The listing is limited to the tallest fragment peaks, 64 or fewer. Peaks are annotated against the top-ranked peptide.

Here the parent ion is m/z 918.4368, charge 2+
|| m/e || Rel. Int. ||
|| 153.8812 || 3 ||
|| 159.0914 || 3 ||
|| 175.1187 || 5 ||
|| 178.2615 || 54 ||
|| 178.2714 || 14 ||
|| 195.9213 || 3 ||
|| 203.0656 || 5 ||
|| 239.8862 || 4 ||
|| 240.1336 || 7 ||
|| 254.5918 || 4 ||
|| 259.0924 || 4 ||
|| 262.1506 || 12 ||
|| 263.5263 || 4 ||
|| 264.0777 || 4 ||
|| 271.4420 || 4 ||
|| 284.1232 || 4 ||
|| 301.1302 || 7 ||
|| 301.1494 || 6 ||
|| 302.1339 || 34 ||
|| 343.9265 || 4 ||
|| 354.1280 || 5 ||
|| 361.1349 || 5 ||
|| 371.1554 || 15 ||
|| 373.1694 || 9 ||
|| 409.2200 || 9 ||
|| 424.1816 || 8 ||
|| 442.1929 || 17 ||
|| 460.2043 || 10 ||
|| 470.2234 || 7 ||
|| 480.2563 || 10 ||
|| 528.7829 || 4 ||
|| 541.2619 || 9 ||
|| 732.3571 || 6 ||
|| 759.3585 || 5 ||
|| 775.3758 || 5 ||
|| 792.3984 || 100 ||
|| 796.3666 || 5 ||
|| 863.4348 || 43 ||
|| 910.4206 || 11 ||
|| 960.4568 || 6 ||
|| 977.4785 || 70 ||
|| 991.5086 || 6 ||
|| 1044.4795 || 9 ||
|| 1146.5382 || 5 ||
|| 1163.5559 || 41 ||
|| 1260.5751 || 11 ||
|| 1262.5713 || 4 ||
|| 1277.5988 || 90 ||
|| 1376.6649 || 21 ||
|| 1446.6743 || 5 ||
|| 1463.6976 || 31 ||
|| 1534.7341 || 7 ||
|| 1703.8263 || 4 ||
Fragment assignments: 159.0914 (imm W); 175.1187 (y1); 203.0656 (b2); 262.1506 (y2); 284.1232 (b3-H2O); 301.1302 (internal NW); 301.1494 (internal SVN); 302.1339 (b3); 373.1694 (b4); 409.2200 (y3); 442.1929 (b5-H2O); 460.2043 (b5); 480.2563 (y4); 541.2619 (b6-H2O); 732.3571 (y13 2+); 759.3585 (y14-NH3 2+); 775.3758 (y7-NH3); 792.3984 (y7); 863.4348 (y8); 960.4568 (y9-NH3); 977.4785 (y9); 1044.4795 (b10); 1146.5382 (y10-NH3); 1163.5559 (y10); 1260.5751 (y11-NH3); 1277.5988 (y11); 1376.6649 (y12); 1446.6743 (y13-NH3); 1463.6976 (y13); 1534.7341 (y14)
Match: SDVASVNWNAPSQAFSR
Probability correct: 99%
PTMs: none | Formula: C79H118N24O27 | Mass error: -0.4 ppm | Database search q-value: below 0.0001 | Observed mass: 1834.859 Da | Order not fixed by the main ion series: S1-D2, P11-Q13

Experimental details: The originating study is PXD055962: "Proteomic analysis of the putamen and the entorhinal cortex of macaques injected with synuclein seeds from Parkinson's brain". Recorded for this sample: organism: Papio (baboon). Protease: trypsin. Recorded with HCD fragmentation (instrument: Orbitrap Fusion Lumos).